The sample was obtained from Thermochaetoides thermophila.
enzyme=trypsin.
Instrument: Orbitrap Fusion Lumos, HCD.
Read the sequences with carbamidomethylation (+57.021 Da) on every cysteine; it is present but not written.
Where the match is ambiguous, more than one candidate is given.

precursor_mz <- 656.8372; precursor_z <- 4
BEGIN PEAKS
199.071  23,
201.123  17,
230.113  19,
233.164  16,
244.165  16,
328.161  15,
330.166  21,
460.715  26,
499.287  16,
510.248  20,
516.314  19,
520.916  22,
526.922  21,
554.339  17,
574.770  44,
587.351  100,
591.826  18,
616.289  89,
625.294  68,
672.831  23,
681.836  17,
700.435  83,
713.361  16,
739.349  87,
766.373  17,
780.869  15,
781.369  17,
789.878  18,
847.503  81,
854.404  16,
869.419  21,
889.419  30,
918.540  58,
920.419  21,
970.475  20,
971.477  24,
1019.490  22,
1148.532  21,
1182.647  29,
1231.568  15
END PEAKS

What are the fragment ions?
{"y4": 516.31, "y5": 587.35, "y6": 700.44, "y7": 847.50, "y8": 918.54, "b8": 920.42, "b8^2+": 460.72, "b9": 1019.49, "b9^2+": 510.25, "b10": 1148.53, "b10^2+": 574.77, "b11^2+": 625.29, "b12^2+": 681.84, "b13^2+": 739.35, "b14^2+": 789.88, "b14^3+": 526.92, "b16^2+": 889.42, "y4-NH3": 499.29, "b2-NH3": 199.07, "b11-H2O": 1231.57, "b11-H2O^2+": 616.29, "b12-H2O^2+": 672.83, "b14-H2O^2+": 780.87, "internal TQ": 230.11, "internal AQQ": 328.16, "internal VET": 330.17, "b14-H2O^2+ iso1": 781.37}

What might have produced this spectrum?
NTHSTHLEVETIDTQAFLAQQLK
Certainty: 99%
Other candidates: none in contention

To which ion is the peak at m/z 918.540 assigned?
m/z 918.540 corresponds to y8, i.e. the last 8 residues (AFLAQQLK), charge 1+.

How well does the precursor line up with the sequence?
The calculated m/z equals 656.8383; accordingly, the error equals -1.7 ppm.

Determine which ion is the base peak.
What appears at m/z 587.351 is y5, namely the last 5 residues (AQQLK), charge 1+.

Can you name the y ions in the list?
y4, y5, y6, y7 and y8.